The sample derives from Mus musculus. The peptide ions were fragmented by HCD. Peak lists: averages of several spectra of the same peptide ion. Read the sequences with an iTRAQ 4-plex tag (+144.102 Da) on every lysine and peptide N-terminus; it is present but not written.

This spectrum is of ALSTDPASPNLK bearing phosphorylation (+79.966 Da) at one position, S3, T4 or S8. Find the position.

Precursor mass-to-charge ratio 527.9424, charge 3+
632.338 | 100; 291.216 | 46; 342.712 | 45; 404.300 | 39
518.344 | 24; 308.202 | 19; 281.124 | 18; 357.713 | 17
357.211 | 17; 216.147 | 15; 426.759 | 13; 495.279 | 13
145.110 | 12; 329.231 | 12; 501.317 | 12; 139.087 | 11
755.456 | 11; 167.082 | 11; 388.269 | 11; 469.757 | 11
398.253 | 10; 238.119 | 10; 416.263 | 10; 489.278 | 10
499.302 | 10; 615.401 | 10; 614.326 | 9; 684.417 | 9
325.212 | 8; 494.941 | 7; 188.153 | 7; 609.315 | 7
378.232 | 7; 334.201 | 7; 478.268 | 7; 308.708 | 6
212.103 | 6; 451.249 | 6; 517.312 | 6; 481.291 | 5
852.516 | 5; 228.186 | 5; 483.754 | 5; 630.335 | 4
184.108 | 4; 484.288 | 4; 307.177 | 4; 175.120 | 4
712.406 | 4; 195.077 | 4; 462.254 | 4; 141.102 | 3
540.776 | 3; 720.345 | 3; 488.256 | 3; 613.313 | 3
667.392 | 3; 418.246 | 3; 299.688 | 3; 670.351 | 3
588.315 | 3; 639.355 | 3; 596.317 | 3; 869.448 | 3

ALSTDPAS(ph)PNLK, modified at S8. The observation of b4 at 517.312 and b5 at 632.338 is consistent with S8 and inconsistent with T4. The ion evidence from b3 at 416.263, b4 at 517.312 and b5 at 632.338 matches a modified S8 and not a modification on S3.

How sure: near certain
Identified fragments: 145.11 (cleaved tag), 184.11 (internal-PN-CO), 188.15 (a1), 212.10 (internal-PN), 216.15 (b1), 291.22 (y1), 299.69 (y4-NH3^2), 308.20 (y4^2), 308.71 (y4^2 M+1), 329.23 (b2), 342.71 (y5-H3PO4^2), 378.23 (y6-H3PO4^2), 388.27 (a3), 398.25 (b3-H2O), 404.30 (y2), 416.26 (b3), 426.76 (y7-H3PO4^2), 499.30 (b4-H2O), 501.32 (y3-NH3), 517.31 (b4), 518.34 (y3), 614.33 (b5-H2O), 615.40 (y4), 632.34 (b5), 684.42 (y5-H3PO4), 755.46 (y6-H3PO4), 852.52 (y7-H3PO4), 869.45 (b8-H3PO4)